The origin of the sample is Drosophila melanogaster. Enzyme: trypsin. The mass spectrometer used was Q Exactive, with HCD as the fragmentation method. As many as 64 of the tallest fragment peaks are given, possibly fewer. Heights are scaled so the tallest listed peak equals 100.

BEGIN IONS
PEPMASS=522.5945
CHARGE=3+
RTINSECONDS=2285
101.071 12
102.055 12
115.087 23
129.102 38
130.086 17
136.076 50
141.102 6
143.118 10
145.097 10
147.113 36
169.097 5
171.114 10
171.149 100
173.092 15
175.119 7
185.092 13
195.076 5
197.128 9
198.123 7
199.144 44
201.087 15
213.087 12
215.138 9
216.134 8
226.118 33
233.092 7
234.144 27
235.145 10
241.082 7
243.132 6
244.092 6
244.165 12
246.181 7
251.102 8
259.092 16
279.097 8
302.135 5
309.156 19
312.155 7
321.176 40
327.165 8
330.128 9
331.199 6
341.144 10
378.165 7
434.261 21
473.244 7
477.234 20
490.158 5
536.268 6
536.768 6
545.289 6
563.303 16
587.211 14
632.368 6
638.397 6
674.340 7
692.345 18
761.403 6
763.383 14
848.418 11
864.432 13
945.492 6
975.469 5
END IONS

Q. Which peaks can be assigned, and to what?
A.
mz,ion
147.113,y1 +K
234.144,y2 +S
321.176,y3 +S
434.261,y4 +L
563.303,y5 +E
692.345,y6 +E
763.383,y7 +A
864.432,y8 +T
199.144,b2 +VV
477.234,b4 +YD
129.102,y1-H2O
130.086,y1-NH3
216.134,y2-H2O
545.289,y5-H2O
674.340,y6-H2O
975.469,y9-NH3
536.268,y10-H2O 2+
171.149,a2
145.097,int TA-CO
173.092,int TA
185.092,int DP-CO
198.123,int PQ-CO
201.087,int AE
213.087,int DP
215.138,int EL-CO
226.118,int PQ
241.082,int EE-H2O
243.132,int EL
251.102,int YD-CO
259.092,int EE
279.097,int YD
302.135,int TAE
309.156,int PQT-H2O
327.165,int PQT
330.128,int AEE
341.144,int DPQ
378.165,int VYD
101.071,imm(Q)
102.055,imm(E)
136.076,imm(Y)
536.768,y10-H2O 2+ isotope

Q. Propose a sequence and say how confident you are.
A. VVYDPQTAEELSSK (99%)

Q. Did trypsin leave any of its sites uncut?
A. No, none.

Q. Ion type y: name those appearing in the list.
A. y1, y2, y3, y4, y5, y6, y7 and y8.

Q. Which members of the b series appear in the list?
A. b2 and b4.

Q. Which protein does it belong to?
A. Succinate--CoA ligase [ADP-forming] subunit beta, mitochondrial (ScsbetaA, Q95U38), residues 106 to 119; number of other genes with the same peptide: 1.